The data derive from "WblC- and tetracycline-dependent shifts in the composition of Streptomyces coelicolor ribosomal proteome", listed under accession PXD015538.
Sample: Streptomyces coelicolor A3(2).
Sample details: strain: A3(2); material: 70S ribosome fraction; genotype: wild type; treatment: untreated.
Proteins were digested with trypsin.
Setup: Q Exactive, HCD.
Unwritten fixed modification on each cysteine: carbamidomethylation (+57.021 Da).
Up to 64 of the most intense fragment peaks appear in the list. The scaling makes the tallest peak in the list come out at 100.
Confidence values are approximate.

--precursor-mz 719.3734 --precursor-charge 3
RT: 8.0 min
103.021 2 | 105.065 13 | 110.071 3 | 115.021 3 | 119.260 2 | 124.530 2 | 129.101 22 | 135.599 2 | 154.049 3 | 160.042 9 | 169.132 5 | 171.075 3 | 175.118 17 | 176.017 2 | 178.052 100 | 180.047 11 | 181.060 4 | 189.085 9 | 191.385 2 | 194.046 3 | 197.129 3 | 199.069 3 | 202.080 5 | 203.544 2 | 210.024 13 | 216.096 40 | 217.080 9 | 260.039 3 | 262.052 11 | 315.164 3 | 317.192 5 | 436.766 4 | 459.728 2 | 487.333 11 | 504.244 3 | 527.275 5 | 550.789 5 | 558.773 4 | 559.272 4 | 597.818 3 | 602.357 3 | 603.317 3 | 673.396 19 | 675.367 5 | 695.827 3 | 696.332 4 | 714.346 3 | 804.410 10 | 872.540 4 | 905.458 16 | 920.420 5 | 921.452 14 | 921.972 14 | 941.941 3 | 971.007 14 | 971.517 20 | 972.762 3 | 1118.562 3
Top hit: SQVEQARAQGNDAKADKLAR
Conf.: 90%
Competing matches: none
Modified residues: none
Molecular formula: C87H150N32O32
Mass error: -5.1 ppm
Intensity explained: 27%
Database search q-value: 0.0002
Protein match: Uncharacterized protein (SCO1512, Q9L295)
Protein positions: 6-25
Observed mass: 2155.098 Da
Stretches of unproven order: S1-Q2, E4-D12, A13-K14, K17-A19
Peaks accounted for: y1 175.12, b2-NH3 199.07, b2 216.10, b3 315.16, y8++ 436.77, y4 487.33, y5 602.36, y6 673.40, y18++ 971.01, y18++ isotope 971.52